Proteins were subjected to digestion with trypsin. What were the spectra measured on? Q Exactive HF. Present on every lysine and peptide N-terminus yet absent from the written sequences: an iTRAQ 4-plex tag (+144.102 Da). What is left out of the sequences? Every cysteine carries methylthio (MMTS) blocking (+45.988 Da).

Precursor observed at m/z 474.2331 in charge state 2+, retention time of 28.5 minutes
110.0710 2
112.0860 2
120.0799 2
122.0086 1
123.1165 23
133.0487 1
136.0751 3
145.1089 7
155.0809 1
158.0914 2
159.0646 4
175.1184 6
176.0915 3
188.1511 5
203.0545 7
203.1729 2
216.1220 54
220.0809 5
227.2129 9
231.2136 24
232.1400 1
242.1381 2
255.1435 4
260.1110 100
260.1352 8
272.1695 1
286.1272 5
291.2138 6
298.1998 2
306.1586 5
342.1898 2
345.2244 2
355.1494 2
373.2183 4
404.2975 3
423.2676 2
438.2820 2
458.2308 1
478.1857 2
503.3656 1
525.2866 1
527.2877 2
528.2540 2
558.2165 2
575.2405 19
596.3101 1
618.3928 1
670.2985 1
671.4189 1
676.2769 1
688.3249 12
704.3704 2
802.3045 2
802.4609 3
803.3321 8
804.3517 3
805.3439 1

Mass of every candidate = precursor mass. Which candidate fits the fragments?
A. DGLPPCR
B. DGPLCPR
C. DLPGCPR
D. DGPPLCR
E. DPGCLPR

Answer: C

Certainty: confident
Ions assigned:
ion	m/z
imm(R-NH3)	112.0860
tag ion	145.1089
y_1-NH3	158.0914
y_1	175.1184
a_1	232.1400
y_2-NH3	255.1435
b_1	260.1352
y_2	272.1695
a_2	345.2244
b_2	373.2183
y_4	478.1857
b_4	527.2877
y_5-NH3	558.2165
y_5	575.2405
y_6	688.3249